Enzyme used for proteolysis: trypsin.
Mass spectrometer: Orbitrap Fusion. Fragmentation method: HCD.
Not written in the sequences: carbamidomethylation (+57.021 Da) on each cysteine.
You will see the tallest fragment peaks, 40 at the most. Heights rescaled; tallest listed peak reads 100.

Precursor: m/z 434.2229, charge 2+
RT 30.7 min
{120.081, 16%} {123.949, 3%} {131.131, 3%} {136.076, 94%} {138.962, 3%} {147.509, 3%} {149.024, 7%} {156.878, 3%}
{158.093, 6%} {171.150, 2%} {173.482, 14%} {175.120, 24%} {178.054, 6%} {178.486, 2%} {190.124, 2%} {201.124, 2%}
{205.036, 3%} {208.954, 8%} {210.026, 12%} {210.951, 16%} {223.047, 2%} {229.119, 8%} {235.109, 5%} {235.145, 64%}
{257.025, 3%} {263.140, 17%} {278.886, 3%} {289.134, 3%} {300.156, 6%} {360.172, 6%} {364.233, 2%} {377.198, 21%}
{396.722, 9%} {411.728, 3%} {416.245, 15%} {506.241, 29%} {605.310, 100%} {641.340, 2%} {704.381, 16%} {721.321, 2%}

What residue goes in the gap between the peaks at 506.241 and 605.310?
The gap amounts to 99.069; the matching residue is valine (V) at residue mass 99.068.

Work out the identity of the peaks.
ion	m/z
y1	175.120
y3	377.198
y4	506.241
y5	605.310
y6	704.381
b2	263.140
y1-17	158.093
y2-17	289.134
y3-17	360.172
a2	235.145
VE-28 internal	201.124
VE internal	229.119
VEA internal	300.156
immonium Y	136.076

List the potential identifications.
YVVEAMR - firm, 99%

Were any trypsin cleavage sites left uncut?
Missed sites: 0.

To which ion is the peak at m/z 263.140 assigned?
Assignment for m/z 263.140: b2, i.e. the first 2 residues (YV), charge 1+.